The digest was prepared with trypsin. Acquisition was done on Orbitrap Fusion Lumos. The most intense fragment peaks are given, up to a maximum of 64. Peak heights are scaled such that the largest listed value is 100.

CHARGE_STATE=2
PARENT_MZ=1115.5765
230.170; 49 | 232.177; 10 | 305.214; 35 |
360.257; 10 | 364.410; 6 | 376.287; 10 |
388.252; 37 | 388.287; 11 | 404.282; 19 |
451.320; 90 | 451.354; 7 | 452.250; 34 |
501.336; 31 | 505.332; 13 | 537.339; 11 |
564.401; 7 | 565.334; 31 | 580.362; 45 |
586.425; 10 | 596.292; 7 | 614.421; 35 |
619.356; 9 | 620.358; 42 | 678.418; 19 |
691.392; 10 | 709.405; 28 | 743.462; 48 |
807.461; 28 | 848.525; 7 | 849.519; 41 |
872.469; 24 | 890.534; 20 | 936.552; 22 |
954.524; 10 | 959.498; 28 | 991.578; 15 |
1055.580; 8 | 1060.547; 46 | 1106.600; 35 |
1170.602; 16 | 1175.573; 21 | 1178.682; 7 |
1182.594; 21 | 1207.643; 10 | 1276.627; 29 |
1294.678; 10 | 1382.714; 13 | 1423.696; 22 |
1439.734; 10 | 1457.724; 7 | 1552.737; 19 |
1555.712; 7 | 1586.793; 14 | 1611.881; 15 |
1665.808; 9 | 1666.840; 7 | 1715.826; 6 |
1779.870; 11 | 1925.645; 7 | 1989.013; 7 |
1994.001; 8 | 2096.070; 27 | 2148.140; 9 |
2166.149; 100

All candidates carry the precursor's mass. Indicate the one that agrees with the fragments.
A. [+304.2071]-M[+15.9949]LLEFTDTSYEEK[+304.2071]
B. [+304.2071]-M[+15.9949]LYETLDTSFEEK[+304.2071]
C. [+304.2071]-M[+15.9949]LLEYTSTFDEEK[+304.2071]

A
Matched b and y ions per candidate: 18 for A, 6 for B and 10 for C.

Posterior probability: 0.99
Interpreted peaks:
| m/z | ion |
|---|---|
| 451.320 | y(1) +K[+304.2071] |
| 580.362 | y(2) +E |
| 709.405 | y(3) +E |
| 872.469 | y(4) +Y |
| 959.498 | y(5) +S |
| 1060.547 | y(6) +T |
| 1175.573 | y(7) +D |
| 1276.627 | y(8) +T |
| 1423.696 | y(9) +F |
| 1552.737 | y(10) +E |
| 1665.808 | y(11) +L |
| 452.250 | b(1) +[+304.2071]-M[+15.9949] |
| 565.334 | b(2) +L |
| 678.418 | b(3) +L |
| 807.461 | b(4) +E |
| 954.524 | b(5) +F |
| 1055.580 | b(6) +T |
| 1170.602 | b(7) +D |
| 691.392 | y(3)-18 |
| 501.336 | b(2)-64 |
| 614.421 | b(3)-64 |
| 743.462 | b(4)-64 |
| 890.534 | b(5)-64 |
| 991.578 | b(6)-64 |
| 1106.600 | b(7)-64 |
| 1294.678 | b(9)-64 |
| 1586.793 | b(11)-64 |
| 1715.826 | b(12)-64 |
| 537.339 | a(2) |
| 305.214 | cleaved tag |